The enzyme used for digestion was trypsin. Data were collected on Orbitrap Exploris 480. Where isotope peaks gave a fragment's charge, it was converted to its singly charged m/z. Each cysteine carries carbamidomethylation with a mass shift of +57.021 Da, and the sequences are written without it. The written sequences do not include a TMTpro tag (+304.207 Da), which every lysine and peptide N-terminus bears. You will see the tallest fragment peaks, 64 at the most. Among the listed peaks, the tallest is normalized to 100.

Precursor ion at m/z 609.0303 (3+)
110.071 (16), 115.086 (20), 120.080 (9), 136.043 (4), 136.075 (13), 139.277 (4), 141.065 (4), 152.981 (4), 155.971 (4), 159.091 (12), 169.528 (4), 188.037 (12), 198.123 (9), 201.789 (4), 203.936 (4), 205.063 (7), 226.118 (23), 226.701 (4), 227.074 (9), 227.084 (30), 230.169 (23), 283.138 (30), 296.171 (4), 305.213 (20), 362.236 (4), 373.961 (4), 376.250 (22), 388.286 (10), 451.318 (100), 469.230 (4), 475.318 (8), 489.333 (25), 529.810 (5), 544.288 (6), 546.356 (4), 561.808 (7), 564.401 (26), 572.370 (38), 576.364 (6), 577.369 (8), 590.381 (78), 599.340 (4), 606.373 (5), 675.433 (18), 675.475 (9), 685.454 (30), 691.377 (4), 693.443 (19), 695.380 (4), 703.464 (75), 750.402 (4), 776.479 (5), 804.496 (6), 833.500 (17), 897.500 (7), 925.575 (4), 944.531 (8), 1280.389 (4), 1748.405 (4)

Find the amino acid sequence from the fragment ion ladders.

At charge 3+, a precursor m/z of 609.0303 gives a neutral mass of 1824.069 Da.

y series, C-terminal residue first, counted from water plus a proton (19.018):
y1 451.318: +432.300 = K(+304.21)
y2 564.401: +113.083 = L/I
y3 693.443: +129.042 = E
y5 897.500: +204.057 = tentatively G + M(+15.99), order unknown
MH+ - last y ion: 927.58 = an unread stretch

We read the b series from the N-terminus, starting from a proton (1.007):
b1 376.250: +375.243 = A with the terminal +304.21
b2 489.333: +113.083 = L/I
b3 590.381: +101.048 = T
b4 703.464: +113.083 = L/I

Between the cleavages of b 703.464 and y 897.500, by the precursor mass: 225.12 = tentatively P + Q, order unknown

Sequence with mass gaps: ALTL[225.12 Da][204.057 Da]ELK. L = Leu or Ile.

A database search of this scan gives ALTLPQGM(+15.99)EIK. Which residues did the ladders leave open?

Gap 225.12 -> PQ (225.111)
Gap 204.057 -> GM(+15.99) (204.057)
The peptide's calculated mass is 1824.068 Da.

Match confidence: confident
Fragment ions: 198.123 is internal PQ-CO, 205.063 is internal GM(+15.99), 226.118 is internal PQ, 283.138 is internal PQG, 305.213 is cleaved tag, 376.250 is b1+, 451.318 is y1+, 489.333 is b2+, 529.810 is y7-CH4SO++, 561.808 is y7++, 564.401 is y2+, 572.370 is b3-H2O+, 590.381 is b3+, 675.433 is y3-H2O+, 685.454 is b4-H2O+, 693.443 is y3+, 703.464 is b4+, 776.479 is y4-CH4SO+, 833.500 is y5-CH4SO+, 897.500 is y5+